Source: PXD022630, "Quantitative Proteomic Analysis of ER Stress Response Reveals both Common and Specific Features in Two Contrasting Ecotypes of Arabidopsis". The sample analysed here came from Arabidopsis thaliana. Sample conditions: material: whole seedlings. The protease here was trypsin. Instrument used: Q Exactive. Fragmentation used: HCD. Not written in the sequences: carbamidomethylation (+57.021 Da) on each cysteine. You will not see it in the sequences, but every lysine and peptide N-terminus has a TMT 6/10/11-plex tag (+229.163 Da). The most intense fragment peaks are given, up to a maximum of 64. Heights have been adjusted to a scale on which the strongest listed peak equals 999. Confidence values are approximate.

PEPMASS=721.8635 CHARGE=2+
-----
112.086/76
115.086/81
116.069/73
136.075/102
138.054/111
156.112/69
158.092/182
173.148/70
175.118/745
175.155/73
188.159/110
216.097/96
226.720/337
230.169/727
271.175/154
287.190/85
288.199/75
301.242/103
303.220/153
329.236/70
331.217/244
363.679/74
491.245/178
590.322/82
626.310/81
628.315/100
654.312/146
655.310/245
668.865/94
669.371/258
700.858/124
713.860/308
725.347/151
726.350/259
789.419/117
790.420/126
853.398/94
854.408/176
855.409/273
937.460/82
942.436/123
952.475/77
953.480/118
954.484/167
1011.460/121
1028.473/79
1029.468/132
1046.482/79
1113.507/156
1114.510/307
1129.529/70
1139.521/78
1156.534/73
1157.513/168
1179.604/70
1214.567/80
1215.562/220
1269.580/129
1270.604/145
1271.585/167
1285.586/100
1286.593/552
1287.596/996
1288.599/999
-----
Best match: TCYAQSSQIR
Posterior probability: 99%
Molecular formula: C57[13C]4H100N17[15N]O20S
Calculated monoisotopic mass: 1441.7187 Da
Error: -4.3 ppm
Share of listed intensity explained: 28%
Bond coverage: 7 of 9
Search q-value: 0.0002
Residues whose order the peaks leave open: S6-Q8
Fragment annotation: 175.118: y1, 288.199: y2, 590.322: y5, 789.419: y7, 952.475: y8, 331.217: b1, 491.245: b2, 654.312: b3, 725.347: b4, 853.398: b5, 158.092: y1-NH3, 271.175: y2-NH3, 303.220: a1, 626.310: a3, 112.086: immonium R-NH3, 136.075: immonium Y, 230.169: tag ion